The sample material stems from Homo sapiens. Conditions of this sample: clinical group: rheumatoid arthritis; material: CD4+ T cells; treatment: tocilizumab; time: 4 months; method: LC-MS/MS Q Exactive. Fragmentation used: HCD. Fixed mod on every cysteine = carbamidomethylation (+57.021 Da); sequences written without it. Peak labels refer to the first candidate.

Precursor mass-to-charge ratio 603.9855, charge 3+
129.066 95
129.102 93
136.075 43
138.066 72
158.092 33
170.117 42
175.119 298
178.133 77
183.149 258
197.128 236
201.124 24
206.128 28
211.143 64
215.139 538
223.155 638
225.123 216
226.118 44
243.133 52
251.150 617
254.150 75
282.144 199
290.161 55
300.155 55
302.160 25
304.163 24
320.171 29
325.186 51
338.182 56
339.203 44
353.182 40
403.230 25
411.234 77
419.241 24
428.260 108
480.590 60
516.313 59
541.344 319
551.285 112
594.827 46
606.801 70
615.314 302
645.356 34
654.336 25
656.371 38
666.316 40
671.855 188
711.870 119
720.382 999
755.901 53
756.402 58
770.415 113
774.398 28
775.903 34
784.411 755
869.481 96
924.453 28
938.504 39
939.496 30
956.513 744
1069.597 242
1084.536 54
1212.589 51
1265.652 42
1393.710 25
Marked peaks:
- 175.119: y1
- 304.163: y2
- 403.230: y3
- 516.313: y4
- 645.356: y5
- 774.398: y6
- 551.285: y9^2+
- 615.314: y10^2+
- 671.855: y11^2+
- 720.382: y12^2+
- 755.901: y13^2+
- 784.411: y14^2+
- 243.133: b2
- 300.155: b3
- 158.092: y1-NH3
- 1084.536: y9-NH3
- 1212.589: y10-NH3
- 606.801: y10-NH3^2+
- 711.870: y12-NH3^2+
- 775.903: y14-NH3^2+
- 225.123: b2-H2O
- 282.144: b3-H2O
- 353.182: b4-H2O
- 215.139: a2
- 129.066: internal GA
- 183.149: internal PI-CO
- 211.143: internal PI
- 226.118: internal GAP
- 339.203: internal PIQ
- 756.402: y13^2+ M+1
Potential peptides:
* EIGAPIQGNREELVER	0.99
Elemental formula: C76H128N24O27
Bond coverage: 12 of 15
Stretches of unproven order: E1-I2, G8-R10